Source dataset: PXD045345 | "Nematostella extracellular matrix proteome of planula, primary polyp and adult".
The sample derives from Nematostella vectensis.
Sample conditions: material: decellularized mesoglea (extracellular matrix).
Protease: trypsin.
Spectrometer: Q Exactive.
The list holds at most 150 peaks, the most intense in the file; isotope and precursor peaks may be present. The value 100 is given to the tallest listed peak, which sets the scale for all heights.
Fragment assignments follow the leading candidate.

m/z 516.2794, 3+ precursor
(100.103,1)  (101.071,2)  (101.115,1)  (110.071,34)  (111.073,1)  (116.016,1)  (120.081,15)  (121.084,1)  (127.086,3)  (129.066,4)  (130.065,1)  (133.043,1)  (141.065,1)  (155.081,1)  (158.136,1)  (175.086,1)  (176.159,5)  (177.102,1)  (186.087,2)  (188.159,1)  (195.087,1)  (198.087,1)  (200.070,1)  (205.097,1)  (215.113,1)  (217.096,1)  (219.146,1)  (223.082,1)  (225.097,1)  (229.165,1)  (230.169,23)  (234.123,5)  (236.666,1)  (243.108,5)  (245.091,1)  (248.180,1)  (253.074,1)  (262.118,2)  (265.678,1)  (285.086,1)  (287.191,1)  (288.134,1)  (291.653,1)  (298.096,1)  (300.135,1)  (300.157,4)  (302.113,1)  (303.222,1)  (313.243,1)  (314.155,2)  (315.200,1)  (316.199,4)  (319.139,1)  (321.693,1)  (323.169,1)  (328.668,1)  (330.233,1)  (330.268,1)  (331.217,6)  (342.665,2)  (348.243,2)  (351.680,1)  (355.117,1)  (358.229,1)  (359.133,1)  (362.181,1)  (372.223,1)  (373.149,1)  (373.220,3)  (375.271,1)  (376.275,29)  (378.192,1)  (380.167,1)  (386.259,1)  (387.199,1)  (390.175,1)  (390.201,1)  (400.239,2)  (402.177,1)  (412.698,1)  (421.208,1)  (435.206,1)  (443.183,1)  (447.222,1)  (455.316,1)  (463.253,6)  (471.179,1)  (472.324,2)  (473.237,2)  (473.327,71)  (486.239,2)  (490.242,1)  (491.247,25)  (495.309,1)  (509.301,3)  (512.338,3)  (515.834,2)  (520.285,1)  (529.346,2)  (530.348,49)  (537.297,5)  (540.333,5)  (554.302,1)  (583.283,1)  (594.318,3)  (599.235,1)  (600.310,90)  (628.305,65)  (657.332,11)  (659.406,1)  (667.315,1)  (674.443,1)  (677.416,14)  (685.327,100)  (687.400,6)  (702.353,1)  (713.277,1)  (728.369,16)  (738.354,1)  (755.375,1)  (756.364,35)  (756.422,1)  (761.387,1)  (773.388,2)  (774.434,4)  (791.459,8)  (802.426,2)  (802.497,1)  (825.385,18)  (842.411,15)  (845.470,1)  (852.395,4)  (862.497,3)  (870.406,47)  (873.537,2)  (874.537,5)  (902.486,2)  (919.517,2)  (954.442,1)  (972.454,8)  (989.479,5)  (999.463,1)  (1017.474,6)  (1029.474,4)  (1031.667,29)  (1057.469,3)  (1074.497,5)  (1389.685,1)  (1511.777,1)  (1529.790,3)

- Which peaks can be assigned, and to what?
  376.275 -> y1 | 473.327 -> y2 | 530.348 -> y3 | 265.678 -> y3^2+ | 677.416 -> y4 | 791.459 -> y5 | 862.497 -> y6 | 919.517 -> y7 | 331.217 -> b1 | 491.247 -> b2 | 628.305 -> b3 | 685.327 -> b4 | 756.364 -> b5 | 870.406 -> b6 | 1017.474 -> b7 | 1074.497 -> b8 | 455.316 -> y2-H2O | 512.338 -> y3-H2O | 659.406 -> y4-H2O | 774.434 -> y5-NH3 | 845.470 -> y6-NH3 | 902.486 -> y7-NH3 | 473.237 -> b2-H2O | 667.315 -> b4-H2O | 738.354 -> b5-H2O | 852.395 -> b6-H2O | 999.463 -> b7-H2O | 1057.469 -> b8-NH3 | 303.222 -> a1 | 463.253 -> a2 | 600.310 -> a3 | 657.332 -> a4 | 728.369 -> a5 | 842.411 -> a6 | 989.479 -> a7 | 101.071 -> int GA-CO | 127.086 -> int GP-CO | 129.066 -> int GA | 155.081 -> int GP | 177.102 -> int FG-CO | 186.087 -> int AN | 195.087 -> int HG | 205.097 -> int FG | 234.123 -> int NF-CO | 243.108 -> int GAN | 262.118 -> int NF | 298.096 -> int C(cam)H | 319.139 -> int NFG | 355.117 -> int C(cam)HG | 380.167 -> int HGAN | 390.175 -> int GANF | 110.071 -> Imm-H | 120.081 -> Imm-F | 133.043 -> Imm-C(cam) | 230.169 -> intact tag | 111.073 -> Imm-H M+1 | 121.084 -> Imm-F M+1

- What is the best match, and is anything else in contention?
  (tmt)-TC(cam)HGANFGPK(tmt)
Est. probability: 99%